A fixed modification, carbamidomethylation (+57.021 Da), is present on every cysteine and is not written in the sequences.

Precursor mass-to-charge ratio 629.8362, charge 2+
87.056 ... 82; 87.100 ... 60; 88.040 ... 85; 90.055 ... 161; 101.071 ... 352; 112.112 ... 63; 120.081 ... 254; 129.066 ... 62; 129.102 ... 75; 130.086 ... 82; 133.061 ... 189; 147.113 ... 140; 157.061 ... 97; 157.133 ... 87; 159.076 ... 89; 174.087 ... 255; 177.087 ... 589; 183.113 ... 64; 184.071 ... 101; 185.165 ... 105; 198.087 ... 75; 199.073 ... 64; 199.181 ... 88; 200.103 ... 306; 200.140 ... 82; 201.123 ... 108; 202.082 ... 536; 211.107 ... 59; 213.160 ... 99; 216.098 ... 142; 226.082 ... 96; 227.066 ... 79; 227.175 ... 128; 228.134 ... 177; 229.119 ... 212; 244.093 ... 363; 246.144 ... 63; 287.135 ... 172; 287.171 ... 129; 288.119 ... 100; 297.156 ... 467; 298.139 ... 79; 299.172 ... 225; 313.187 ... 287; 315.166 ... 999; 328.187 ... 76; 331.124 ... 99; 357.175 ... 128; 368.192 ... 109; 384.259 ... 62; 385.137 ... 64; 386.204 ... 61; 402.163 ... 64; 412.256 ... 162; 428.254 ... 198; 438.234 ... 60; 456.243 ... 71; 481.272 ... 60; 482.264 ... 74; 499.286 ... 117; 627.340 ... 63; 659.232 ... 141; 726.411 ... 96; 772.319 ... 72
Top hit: NSILAQVLDQSA (99%)
Formula: C53H91N15O20; Precursor error: +1.1 ppm; Intensity explained: 79%; Bonds covered: 8 of 11; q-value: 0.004; Protein: Programmed cell death protein 5 (Pdcd5, P56812); Protein positions: 41-52; Observed mass: 1257.658 Da; Cleavage: one end was not made by the enzyme
Marked peaks:
87.056,a1+
88.040,immonium D
90.055,y1+
101.071,immonium Q
159.076,y2-H2O+
174.087,a2+
177.087,y2+
183.113,internal SI-H2O
184.071,b2-H2O+
185.165,internal VL-CO
198.087,internal QS-H2O
199.181,internal IL-CO
200.103,internal AQ
200.140,internal QV-CO
201.123,internal SI
202.082,b2+
213.160,internal VL
216.098,internal QS
227.175,internal IL
228.134,internal QV
229.119,internal LD
244.093,internal DQ
287.135,y3-H2O+
287.171,a3+
288.119,y3-NH3+
297.156,b3-H2O+
298.139,b3-NH3+
299.172,internal AQV
313.187,internal LAQ
315.166,b3+
328.187,internal VLD
331.124,internal DQS
357.175,internal LDQ
402.163,y4-H2O+
412.256,internal LAQV
428.254,b4+
456.243,internal QVLD
481.272,b5-H2O+
482.264,b5-NH3+
499.286,b5+
627.340,b6+
726.411,b7+

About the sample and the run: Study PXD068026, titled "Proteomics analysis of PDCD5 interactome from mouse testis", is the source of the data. Origin (species): Mus musculus. The sample: material: testis; genotype: wild type; extract: PDCD5 immunoprecipitate. Proteolysis: trypsin. Instrument = Q Exactive Plus. Fragments with a clear isotope pattern were recalculated as singly charged ions.